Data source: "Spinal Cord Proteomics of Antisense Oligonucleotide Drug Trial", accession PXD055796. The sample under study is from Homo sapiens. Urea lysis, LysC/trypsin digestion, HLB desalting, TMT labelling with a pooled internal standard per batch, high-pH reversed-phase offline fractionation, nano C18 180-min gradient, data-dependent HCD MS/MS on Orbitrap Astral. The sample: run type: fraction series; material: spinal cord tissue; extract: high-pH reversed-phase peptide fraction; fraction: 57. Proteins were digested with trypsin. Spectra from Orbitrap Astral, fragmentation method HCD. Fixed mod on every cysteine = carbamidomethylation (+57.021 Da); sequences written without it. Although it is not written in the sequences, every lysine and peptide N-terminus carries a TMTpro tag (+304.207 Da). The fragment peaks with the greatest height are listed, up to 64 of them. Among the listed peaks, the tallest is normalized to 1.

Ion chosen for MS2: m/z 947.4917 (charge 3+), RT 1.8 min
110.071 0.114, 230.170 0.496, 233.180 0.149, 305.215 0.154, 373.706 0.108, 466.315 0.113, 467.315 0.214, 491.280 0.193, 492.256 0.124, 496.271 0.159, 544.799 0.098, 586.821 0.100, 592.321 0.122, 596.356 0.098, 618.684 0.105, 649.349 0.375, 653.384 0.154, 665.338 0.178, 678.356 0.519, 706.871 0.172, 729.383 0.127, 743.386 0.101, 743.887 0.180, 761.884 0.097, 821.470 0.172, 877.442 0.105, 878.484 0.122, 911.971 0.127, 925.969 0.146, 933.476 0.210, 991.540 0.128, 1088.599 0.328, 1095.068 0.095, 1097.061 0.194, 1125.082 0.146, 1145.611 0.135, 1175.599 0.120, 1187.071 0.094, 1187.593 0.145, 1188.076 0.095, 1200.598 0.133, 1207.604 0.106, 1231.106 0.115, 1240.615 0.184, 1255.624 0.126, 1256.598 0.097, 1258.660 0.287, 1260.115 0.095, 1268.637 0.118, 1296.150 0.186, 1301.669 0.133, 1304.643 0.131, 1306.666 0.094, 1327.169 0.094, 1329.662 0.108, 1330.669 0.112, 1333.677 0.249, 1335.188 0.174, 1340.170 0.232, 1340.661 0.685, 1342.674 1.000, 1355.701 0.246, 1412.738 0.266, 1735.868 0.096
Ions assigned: no assignments
Putative IDs: unassigned
Observed mass: 2839.453 Da